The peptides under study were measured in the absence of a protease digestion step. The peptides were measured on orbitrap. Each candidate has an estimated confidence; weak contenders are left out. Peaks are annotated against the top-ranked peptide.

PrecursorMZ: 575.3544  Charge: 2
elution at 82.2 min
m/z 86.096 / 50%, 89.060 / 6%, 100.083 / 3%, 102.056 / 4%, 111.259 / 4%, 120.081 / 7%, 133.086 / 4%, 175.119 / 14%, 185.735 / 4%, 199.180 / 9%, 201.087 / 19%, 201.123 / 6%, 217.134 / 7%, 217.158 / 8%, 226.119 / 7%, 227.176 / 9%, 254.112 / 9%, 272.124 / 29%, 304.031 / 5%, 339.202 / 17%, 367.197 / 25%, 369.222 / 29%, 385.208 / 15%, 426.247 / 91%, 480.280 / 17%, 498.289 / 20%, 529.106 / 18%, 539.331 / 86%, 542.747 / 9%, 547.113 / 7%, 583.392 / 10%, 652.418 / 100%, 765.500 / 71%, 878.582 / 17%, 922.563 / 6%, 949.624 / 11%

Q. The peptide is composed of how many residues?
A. Its length is 11 residues.

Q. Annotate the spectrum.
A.
m/z 86.096: imm. L/I
m/z 102.056: a1
m/z 175.119: y1
m/z 199.180: int. LL-28
m/z 201.087: b2
m/z 227.176: int. LL
m/z 254.112: b3-18
m/z 272.124: b3
m/z 367.197: b4-18
m/z 369.222: y3
m/z 385.208: b4
m/z 426.247: y4
m/z 480.280: b5-18
m/z 498.289: b5
m/z 539.331: y5
m/z 652.418: y6
m/z 765.500: y7
m/z 878.582: y8
m/z 949.624: y9

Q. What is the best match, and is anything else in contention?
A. EAALLILGPPR
How sure: near certain, 99%
Close rivals: none found

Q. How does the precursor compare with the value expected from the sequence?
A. The m/z calculates to 575.3531, so the error is +2.2 ppm.

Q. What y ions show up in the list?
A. y1, y3, y4, y5, y6, y7, y8 and y9.

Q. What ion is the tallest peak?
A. m/z 652.418, ion y6, the last 6 residues (ILGPPR), charge 1+.

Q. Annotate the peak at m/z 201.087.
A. m/z 201.087: b2, the first 2 residues (EA), charge 1+.